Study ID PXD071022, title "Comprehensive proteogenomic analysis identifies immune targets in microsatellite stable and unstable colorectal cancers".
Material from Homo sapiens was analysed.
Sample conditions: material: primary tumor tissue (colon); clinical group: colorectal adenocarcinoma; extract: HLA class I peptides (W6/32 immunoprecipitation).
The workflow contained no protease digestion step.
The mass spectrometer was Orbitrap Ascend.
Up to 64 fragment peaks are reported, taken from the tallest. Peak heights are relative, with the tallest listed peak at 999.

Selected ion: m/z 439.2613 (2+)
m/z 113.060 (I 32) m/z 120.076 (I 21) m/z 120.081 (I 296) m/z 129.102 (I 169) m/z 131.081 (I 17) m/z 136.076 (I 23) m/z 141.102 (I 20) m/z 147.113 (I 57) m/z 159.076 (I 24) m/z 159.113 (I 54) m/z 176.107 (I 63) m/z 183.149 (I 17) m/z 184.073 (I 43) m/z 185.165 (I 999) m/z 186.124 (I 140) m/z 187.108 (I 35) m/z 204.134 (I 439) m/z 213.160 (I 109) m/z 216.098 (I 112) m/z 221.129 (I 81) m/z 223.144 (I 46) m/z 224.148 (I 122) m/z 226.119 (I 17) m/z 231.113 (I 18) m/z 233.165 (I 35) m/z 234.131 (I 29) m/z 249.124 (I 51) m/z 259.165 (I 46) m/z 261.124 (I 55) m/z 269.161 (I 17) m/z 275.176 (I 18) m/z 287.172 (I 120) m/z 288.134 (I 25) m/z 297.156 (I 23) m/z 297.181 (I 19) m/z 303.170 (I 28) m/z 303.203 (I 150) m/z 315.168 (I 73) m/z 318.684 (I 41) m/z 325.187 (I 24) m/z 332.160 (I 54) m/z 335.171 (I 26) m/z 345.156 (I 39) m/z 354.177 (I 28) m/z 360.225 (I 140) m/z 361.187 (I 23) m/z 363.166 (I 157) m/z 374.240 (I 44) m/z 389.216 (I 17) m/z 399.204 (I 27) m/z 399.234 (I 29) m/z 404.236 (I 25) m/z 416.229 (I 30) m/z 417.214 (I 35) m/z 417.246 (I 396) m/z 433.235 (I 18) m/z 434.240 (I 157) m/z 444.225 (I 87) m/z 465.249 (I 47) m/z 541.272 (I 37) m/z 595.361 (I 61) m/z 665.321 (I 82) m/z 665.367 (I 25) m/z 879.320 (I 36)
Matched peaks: [(147.11, "y1"), (204.13, "y2"), (303.20, "y3"), (417.25, "y5"), (665.37, "y7"), (213.16, "b2"), (360.23, "b3"), (129.10, "y1-H2O"), (186.12, "y2-H2O"), (187.11, "y2-NH3"), (185.17, "a2"), (131.08, "internal TG-CO"), (159.08, "internal TG"), (216.10, "internal TGG"), (221.13, "internal FT-CO"), (231.11, "internal FT-H2O"), (249.12, "internal FT"), (315.17, "internal TGGV"), (363.17, "internal FTGG"), (120.08, "Imm-F")]
Peptide candidates:
* VIFTGGVGK - 0.99
PTMs: none
Chemical formula: C41H68N10O11
Precursor mass error: +1.3 ppm
Share of listed intensity explained: 65%
Bonds covered: 6 of 8
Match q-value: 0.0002
Source protein: Choline/ethanolaminephosphotransferase 1 (CEPT1, Q9Y6K0)
Taxon: Homo sapiens
Neutral mass: 876.508 Da
Order taken from the database: V1-I2